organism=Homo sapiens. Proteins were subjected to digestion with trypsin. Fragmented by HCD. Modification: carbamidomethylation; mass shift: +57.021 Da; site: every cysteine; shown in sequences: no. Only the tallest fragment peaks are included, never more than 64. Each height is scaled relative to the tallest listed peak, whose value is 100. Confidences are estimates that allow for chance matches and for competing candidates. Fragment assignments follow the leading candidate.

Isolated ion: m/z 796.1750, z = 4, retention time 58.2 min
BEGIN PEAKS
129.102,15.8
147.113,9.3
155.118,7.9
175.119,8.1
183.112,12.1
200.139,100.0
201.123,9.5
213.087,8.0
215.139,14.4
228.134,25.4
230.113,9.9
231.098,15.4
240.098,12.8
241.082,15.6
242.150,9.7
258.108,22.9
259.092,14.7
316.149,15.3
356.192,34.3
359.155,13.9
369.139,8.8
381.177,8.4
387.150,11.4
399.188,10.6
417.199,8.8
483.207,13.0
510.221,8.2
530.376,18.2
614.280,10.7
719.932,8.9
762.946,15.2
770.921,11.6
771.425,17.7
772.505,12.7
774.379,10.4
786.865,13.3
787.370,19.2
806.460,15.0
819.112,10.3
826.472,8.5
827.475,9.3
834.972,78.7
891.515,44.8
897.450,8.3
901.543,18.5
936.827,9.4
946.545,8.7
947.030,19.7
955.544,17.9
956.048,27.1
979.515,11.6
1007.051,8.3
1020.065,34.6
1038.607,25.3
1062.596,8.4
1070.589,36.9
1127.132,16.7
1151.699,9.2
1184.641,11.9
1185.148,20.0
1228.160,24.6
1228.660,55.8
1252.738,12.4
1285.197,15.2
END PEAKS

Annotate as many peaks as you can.
147.113 → y1
530.376 → y4
772.505 → y6
901.543 → y7
1038.607 → y8
1151.699 → y9
1252.738 → y10
762.946 → y13^2
806.460 → y14^2
834.972 → y15^2
891.515 → y16^2
955.544 → y17^2
1020.065 → y18^2
1070.589 → y19^2
1127.132 → y20^2
1184.641 → y21^2
1228.160 → y22^2
819.112 → y22^3
228.134 → b2
356.192 → b3
614.280 → b5
129.102 → y1-H2O
946.545 → y17-H2O^2
947.030 → y17-NH3^2
200.139 → a2
183.112 → internal-IS-H2O
201.123 → internal-IS
213.087 → internal-TE-H2O
215.139 → internal-LT
230.113 → internal-QE-CO
231.098 → internal-TE
240.098 → internal-QE-H2O
241.082 → internal-EE-H2O
242.150 → internal-LQ
258.108 → internal-QE
259.092 → internal-EE
316.149 → internal-ISD
359.155 → internal-TEQ
369.139 → internal-QEE-H2O
387.150 → internal-QEE
417.199 → internal-SDLT
956.048 → y17^2 iso1
1185.148 → y21^2 iso1
1228.660 → y22^2 iso1

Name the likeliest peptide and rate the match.
NLQEEISDLTEQLGSSGKTIHELEKVRK (near certain)

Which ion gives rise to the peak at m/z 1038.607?
For m/z 1038.607, the assignment is y8: the last 8 residues (HELEKVRK), charge 1+.

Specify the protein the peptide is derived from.
Myosin-7 (MYH7, P12883), residues 1504 to 1531.

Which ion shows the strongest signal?
The annotation at m/z 200.139 is a2, which stands for the first 2 residues (NL), charge 1+, minus CO.

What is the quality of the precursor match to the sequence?
With a calculated m/z of 796.1729, the error comes to +2.6 ppm.